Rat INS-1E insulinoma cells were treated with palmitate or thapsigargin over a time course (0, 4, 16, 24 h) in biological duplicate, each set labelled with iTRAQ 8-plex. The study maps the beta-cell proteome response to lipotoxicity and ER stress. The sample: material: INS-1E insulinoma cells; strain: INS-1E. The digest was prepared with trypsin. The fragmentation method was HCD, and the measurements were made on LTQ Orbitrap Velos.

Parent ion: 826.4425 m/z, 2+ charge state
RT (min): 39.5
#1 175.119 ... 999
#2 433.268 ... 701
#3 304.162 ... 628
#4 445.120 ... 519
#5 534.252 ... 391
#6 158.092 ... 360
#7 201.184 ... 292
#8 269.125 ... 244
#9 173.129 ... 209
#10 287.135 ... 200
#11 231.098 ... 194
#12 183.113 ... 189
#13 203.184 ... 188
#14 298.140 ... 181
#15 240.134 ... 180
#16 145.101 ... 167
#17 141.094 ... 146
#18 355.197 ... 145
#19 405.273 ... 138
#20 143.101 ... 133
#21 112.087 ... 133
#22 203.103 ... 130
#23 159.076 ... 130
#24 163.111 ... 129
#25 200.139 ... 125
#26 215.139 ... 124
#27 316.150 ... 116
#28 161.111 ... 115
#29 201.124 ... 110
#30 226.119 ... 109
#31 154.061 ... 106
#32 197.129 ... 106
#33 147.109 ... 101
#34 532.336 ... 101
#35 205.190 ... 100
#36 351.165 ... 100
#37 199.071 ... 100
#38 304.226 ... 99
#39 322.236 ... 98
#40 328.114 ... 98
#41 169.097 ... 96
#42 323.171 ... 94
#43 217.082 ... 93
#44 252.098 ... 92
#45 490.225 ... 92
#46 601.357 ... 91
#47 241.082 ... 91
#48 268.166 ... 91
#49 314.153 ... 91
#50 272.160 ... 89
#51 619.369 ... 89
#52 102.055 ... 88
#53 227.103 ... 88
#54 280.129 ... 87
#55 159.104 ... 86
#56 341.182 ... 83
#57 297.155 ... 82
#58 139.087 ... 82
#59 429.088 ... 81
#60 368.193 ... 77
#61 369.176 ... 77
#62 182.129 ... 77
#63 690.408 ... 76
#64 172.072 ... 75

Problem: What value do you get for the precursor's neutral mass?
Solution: The calculation (m/z − 1.00728) × 2 returns 1650.870 Da.

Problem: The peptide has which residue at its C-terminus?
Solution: Arginine, written R.

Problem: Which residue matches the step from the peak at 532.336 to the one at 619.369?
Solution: Spacing 87.033 -> serine (S), residue mass 87.032.

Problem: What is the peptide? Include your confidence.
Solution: [iTRAQ8plex]-QVSALTVDTEER (0.99)

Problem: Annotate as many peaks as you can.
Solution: 102.06 is imm. E, 112.09 is imm. R-NH3, 158.09 is y1-NH3, 175.12 is y1, 272.16 is int(SAL), 287.14 is y2-NH3, 298.14 is int(TVD-H2O), 304.16 is y2, 316.15 is int(TVD), 405.27 is a1, 433.27 is b1, 532.34 is b2, 534.25 is y4, 601.36 is b3-H2O, 619.37 is b3, 690.41 is b4

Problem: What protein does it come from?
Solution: Eukaryotic translation initiation factor 4 gamma, 3 (Eif4g3, A0A8I6A378, Rattus norvegicus), residues 961 to 972 (other genes whose proteins hold it: 1).

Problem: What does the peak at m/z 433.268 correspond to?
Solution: At m/z 433.268: b1, corresponding to the first residue (Q), charge 1+.

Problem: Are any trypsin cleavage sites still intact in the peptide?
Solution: There are none.